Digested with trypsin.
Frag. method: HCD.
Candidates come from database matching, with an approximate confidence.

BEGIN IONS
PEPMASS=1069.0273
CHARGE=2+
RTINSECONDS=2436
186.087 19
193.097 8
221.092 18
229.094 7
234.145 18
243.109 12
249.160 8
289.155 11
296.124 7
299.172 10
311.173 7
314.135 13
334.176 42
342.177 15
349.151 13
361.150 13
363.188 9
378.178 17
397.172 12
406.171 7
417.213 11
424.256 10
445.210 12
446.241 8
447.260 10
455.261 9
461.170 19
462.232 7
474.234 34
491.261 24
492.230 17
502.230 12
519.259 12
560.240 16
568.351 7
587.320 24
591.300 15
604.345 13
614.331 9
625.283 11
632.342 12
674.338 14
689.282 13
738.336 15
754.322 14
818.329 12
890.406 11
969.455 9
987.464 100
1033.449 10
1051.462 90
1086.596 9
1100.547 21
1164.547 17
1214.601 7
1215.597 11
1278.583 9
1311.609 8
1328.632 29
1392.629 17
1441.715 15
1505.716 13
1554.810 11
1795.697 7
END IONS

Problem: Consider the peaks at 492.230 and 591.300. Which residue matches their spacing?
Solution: The peaks are 99.070 apart, matching valine (V) with residue mass 99.068.

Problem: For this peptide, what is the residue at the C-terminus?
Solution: It is lysine (K).

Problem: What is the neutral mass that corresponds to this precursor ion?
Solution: Neutral mass = 2 × (m/z − 1.00728) = 2136.040 Da.

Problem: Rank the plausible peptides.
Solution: IGQGYLINNLPSEM[+15.9949]VEESK
Match confidence: almost certain
Runners-up: nothing close

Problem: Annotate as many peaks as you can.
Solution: 234.145 (y2) | 243.109 (internal GQG) | 296.124 (internal PSE-H2O) | 299.172 (b3) | 314.135 (internal PSE) | 334.176 (internal GYL) | 342.177 (internal INN) | 349.151 (internal QGY) | 363.188 (y3) | 406.171 (internal GQGY) | 447.260 (internal GYLI) | 455.261 (internal LINN) | 461.170 (internal PSEM[+15.9949]) | 462.232 (internal QGYL) | 491.261 (a5) | 492.230 (y4) | 502.230 (b5-NH3) | 519.259 (b5) | 560.240 (internal PSEM[+15.9949]V) | 591.300 (y5) | 604.345 (a6) | 614.331 (b6-H2O) | 632.342 (b6) | 674.338 (y6-CH4SO) | 689.282 (internal PSEM[+15.9949]VE) | 738.336 (y6) | 890.406 (y8-CH4SO) | 987.464 (y9-CH4SO) | 1033.449 (y9-H2O) | 1051.462 (y9) | 1086.596 (b10) | 1100.547 (y10-CH4SO) | 1164.547 (y10) | 1278.583 (y11) | 1328.632 (y12-CH4SO) | 1392.629 (y12) | 1441.715 (y13-CH4SO) | 1505.716 (y13) | 1554.810 (y14-CH4SO)

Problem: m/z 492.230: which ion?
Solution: The peak at m/z 492.230 is assigned to y4, which represents the last 4 residues (EESK), charge 1+.

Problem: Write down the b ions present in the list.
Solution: b3, b5, b6 and b10.

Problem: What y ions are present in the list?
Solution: y2, y3, y4, y5, y6, y9, y10, y11, y12 and y13.

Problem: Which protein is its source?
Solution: Bacteriochlorophyll synthase, 23 kDa subunit (bchJ, H2VFJ8), residues 36 to 54.